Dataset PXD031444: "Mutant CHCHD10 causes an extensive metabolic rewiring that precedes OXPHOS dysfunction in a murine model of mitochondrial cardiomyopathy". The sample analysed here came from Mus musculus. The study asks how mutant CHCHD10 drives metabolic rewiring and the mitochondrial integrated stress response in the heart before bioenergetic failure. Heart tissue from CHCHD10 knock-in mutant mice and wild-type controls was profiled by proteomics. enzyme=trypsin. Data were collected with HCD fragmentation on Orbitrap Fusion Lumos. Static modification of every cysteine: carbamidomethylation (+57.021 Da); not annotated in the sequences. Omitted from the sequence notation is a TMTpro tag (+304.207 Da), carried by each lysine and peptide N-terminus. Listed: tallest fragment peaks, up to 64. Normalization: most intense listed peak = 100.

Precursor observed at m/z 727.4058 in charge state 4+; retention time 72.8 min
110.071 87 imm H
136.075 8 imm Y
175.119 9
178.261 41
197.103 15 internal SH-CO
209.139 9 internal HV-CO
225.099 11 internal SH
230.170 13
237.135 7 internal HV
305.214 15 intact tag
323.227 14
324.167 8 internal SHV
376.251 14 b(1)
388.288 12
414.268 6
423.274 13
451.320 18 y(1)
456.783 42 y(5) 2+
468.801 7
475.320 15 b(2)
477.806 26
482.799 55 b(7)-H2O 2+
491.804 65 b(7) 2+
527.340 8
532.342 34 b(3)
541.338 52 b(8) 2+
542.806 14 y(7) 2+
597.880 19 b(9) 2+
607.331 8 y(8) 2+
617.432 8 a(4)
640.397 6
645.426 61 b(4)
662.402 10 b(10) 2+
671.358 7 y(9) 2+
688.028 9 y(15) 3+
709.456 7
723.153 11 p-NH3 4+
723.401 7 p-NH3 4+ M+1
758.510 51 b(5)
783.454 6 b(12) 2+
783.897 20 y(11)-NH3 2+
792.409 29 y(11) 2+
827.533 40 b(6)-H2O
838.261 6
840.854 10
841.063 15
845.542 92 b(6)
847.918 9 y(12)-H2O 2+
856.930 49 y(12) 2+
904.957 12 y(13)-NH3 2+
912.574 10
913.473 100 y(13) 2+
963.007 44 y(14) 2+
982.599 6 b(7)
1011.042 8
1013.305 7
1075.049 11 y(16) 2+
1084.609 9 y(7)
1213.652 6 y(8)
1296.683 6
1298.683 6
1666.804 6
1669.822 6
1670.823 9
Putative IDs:
1. AVGLISHVLEQNQEGDAAYRK (99%)
PTMs: only the fixed ones
Formula: C115[13C]14H210N32[15N]4O39
Calculated mass: 2905.5907 Da
Bond coverage: 15 of 20
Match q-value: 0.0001
Measured neutral mass: 2905.594 Da
Order taken from the database: Q11-N12, G15-D16, A17-R20